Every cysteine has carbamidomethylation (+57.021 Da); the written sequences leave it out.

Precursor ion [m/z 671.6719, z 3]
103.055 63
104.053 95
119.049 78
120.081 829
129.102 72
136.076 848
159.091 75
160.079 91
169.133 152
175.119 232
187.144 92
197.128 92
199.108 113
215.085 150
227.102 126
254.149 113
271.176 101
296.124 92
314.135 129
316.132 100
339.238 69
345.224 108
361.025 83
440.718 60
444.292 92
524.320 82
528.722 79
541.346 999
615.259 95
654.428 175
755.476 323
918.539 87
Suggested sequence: MTTPESVSDFYTLPVGIR (0.90)
Chemical formula: C90H141N21O29S
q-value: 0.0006
Species: Rattus norvegicus
Observed mass: 2011.994 Da
Order not fixed by the main ion series: M1-F10, G16-I17
Matched peaks:
103.055 63 n/a
104.053 95 imm. M
119.049 78 n/a
120.081 829 imm. F
129.102 72 n/a
136.076 848 imm. Y
159.091 75 n/a
160.079 91 n/a
169.133 152 internal PV-CO
175.119 232 y1
187.144 92 n/a
197.128 92 internal PV
199.108 113 internal TP
215.085 150 b2-H2O
227.102 126 internal PE
254.149 113 internal PVG
271.176 101 y5++
296.124 92 internal PES-H2O
314.135 129 internal PES
316.132 100 b3-H2O
339.238 69 n/a
345.224 108 y3
361.025 83 n/a
440.718 60 n/a
444.292 92 y4
524.320 82 y5-NH3
528.722 79 n/a
541.346 999 y5
615.259 95 internal PESVSD
654.428 175 y6
755.476 323 y7
918.539 87 y8

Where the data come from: The sample under study is from Rattus norvegicus. Sample conditions: method: nanoLC-MS/MS, data-dependent acquisition, label-free. The enzyme used for digestion was trypsin.